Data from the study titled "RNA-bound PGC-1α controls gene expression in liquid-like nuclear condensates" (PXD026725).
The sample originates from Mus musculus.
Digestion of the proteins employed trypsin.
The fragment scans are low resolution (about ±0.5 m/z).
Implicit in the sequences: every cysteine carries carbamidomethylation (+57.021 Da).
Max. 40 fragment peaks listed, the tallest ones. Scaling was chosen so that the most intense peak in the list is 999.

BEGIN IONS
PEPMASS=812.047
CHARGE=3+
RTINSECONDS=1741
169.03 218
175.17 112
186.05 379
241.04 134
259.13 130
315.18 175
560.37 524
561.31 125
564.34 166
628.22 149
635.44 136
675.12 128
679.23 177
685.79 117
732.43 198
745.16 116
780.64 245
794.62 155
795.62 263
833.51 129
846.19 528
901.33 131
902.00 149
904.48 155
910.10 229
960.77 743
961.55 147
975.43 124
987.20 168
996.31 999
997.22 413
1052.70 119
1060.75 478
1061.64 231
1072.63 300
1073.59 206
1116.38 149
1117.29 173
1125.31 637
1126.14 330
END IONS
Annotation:
* 175.17 = y1
* 560.37 = y5
* 732.43 = y7
* 833.51 = y8
* 904.48 = y9
* 975.43 = y10
* 1072.63 = y11
* 679.23 = y13++
* 745.16 = y14++
* 795.62 = y15++
* 846.19 = y16++
* 564.34 = y16+++
* 910.10 = y17++
* 960.77 = y18++
* 996.31 = y19++
* 1060.75 = y20++
* 1125.31 = y21++
* 186.05 = b2
* 315.18 = b3
* 259.13 = y2-NH3
* 169.03 = b2-NH3
* 987.20 = y19-H2O++ or b19++
* 561.31 = y5 iso1
* 1073.59 = y11 iso1
Call: GQEEATQTTMREPAATGDVQGTR
ID confidence: near certain
Alternatives: -
Formula: C96H160N32O40S
Intensity explained: 71%
Bond coverage: 16 of 22
Protein: Xin actin-binding repeat-containing protein 1 (Xirp1, O70373)
Neutral mass: 2433.119 Da